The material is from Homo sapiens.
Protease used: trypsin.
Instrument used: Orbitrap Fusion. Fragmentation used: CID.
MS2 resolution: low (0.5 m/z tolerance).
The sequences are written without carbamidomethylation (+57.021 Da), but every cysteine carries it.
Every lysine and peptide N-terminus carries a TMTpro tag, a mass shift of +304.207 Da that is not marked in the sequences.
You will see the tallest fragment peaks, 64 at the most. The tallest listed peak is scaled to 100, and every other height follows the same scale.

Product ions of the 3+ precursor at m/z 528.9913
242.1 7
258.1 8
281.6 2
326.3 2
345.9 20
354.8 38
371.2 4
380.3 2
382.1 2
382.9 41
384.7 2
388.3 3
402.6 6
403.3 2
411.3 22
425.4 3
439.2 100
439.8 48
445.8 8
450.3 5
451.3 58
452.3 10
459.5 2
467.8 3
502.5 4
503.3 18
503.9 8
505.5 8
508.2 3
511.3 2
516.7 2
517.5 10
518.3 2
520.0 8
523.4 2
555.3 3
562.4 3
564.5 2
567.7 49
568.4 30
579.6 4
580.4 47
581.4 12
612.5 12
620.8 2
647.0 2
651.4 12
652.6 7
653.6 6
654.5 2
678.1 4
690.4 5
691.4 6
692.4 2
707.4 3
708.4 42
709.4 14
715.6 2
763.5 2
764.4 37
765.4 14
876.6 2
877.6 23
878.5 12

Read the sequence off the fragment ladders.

Precursor: m/z 528.9913; charge: 3+; neutral mass: 1583.952 Da.

y ladder from the C-terminus, baseline water + proton = 19.018:
y1 451.3: +432.3 = K(+304.21)
y2 580.4: +129.1 = E
y3 708.4: +128.0 = Q
Difference between MH+ and the last y ion: 876.6 = a gap that this step does not resolve

b series, read from the N-terminus, beginning at a proton (1.007):
b ion 651.4: +650.4 = perhaps C(+57.02) + W, after taking off the terminal +304.21 (order unknown)
b ion 764.4: +113.0 = L/I
b ion 877.6: +113.2 = L/I
Going from the last b ion to the whole peptide (MH+ minus water): 689.3 = a gap that this step does not resolve

Result: {650.4}LLQEK, incomplete where a mass is shown. Read L as L or I.

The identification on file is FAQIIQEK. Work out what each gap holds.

650.4: [+304.2071]-FAQ, 650.371 by calculation
The peptide's calculated mass is 1583.953 Da.

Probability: 99%
Ion assignments: 354.8 = y3++; 382.9 = b4++; 411.3 = y4++; 439.2 = b5++; 451.3 = y1; 467.8 = y5++; 503.3 = b6++; 562.4 = y2-H2O; 567.7 = b7++ or y7++; 580.4 = y2; 581.4 = y2 iso1; 651.4 = b3; 652.6 = b3 iso1; 690.4 = y3-H2O; 691.4 = y3-NH3; 692.4 = y3-NH3 iso1; 708.4 = y3; 709.4 = y3 iso1; 764.4 = b4; 765.4 = b4 iso1; 877.6 = b5; 878.5 = b5 iso1